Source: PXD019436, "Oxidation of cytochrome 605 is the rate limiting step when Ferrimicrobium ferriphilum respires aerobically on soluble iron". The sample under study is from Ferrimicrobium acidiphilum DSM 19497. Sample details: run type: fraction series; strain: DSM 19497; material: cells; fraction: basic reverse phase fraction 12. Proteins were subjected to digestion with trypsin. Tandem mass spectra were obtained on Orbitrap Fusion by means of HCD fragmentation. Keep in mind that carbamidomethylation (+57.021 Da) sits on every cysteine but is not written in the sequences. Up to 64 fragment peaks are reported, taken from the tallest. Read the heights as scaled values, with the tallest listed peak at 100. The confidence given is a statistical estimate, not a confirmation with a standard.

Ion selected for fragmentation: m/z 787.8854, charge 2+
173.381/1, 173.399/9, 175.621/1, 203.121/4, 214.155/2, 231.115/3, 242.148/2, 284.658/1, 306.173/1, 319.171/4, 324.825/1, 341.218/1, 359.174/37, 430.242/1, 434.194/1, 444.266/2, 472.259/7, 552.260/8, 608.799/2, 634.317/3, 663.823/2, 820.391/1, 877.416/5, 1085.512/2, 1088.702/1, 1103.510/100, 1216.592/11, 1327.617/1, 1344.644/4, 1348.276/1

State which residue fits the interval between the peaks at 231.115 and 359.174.
A gap of 128.059 fits glutamine (Q), residue mass 128.059.

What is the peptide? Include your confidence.
MVQIPEGWSLDGSR
Certainty: 99%

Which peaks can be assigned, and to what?
m/z 319.171: y3
m/z 434.194: y4
m/z 634.317: y6
m/z 820.391: y7
m/z 877.416: y8
m/z 1103.510: y10
m/z 552.260: y10++
m/z 1216.592: y11
m/z 608.799: y11++
m/z 1344.644: y12
m/z 231.115: b2
m/z 359.174: b3
m/z 472.259: b4
m/z 1085.512: y10-H2O
m/z 1327.617: y12-NH3
m/z 663.823: y12-H2O++
m/z 203.121: a2
m/z 444.266: a4
m/z 214.155: int. QI-CO
m/z 242.148: int. QI
m/z 341.218: int. VQI